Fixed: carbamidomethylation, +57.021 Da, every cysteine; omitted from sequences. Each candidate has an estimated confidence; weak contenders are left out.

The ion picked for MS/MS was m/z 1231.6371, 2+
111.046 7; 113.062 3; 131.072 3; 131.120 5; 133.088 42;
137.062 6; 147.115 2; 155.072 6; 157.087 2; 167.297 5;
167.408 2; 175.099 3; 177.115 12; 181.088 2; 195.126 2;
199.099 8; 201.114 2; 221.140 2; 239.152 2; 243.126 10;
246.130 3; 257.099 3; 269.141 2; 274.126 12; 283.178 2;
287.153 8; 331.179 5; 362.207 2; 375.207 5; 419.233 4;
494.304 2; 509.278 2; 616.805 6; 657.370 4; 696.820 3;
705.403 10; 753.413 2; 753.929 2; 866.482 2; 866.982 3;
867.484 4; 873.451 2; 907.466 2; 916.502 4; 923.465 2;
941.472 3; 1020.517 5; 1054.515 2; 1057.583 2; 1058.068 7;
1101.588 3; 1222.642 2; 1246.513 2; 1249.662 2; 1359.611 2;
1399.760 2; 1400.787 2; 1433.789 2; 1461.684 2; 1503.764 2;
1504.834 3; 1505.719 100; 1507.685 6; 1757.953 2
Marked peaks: 147.115: y1, 923.465: y9, 1054.515: y10
Proposed peptides:
  ALAEQIDVANAQAIMSYGAAAQQK, possible
Observed mass: 2461.260 Da

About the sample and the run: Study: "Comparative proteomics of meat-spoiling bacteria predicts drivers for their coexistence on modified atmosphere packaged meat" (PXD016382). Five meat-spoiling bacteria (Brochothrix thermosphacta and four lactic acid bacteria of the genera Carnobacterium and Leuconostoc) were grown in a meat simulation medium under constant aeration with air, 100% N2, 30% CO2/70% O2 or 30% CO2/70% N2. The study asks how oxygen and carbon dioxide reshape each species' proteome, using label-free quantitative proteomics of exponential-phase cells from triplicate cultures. Sample details: material: bacterial cells; medium: meat simulation medium; time: exponential growth phase. The proteins underwent trypsin digestion. Fragmentation: HCD; instrument: Q Exactive HF-X.